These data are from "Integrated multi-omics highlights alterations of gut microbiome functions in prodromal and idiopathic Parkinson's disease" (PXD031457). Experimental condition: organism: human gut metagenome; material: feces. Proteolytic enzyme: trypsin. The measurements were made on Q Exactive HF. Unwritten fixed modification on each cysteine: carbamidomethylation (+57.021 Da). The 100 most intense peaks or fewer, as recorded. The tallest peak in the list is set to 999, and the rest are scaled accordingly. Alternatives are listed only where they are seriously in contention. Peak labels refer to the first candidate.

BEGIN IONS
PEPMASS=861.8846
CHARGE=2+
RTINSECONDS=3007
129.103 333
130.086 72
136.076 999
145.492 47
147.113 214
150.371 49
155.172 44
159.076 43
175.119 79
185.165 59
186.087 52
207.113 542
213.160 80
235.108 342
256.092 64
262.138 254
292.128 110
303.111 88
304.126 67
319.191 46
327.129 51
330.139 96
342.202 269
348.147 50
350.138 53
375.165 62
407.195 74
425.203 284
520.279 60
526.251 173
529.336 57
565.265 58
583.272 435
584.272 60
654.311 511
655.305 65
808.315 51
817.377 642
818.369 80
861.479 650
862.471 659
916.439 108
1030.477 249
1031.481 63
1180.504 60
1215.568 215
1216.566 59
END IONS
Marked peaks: y1 147.113 | y2 262.138 | y3 425.203 | y4 526.251 | y5 583.272 | y6 654.311 | y7 817.377 | y8 916.439 | y9 1030.477 | y11 1215.568 | b2 235.108 | b3 292.128 | y1-H2O 129.103 | y1-NH3 130.086 | y3-H2O 407.195 | y5-H2O 565.265 | b4-H2O 375.165 | b12-NH3 1180.504 | a2 207.113 | internal-GT 159.076 | internal-GQ 186.087 | immonium Y 136.076 | y5 isotope 584.272 | y6 isotope 655.305 | y7 isotope 818.369 | y9 isotope 1031.481 | y11 isotope 1216.566
Best hit: YAGTDGQNVYAGTYDK
Estimated confidence: confident, 99%
Other contenders: none found
Elemental formula: C75H107N19O28; Precursor mass error: +0.8 ppm; Share of listed intensity explained: 70%; Backbone bonds with an ion: 12 of 15; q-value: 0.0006; Residues whose order the peaks leave open: Y1-A2, T4-D5, G6-Q7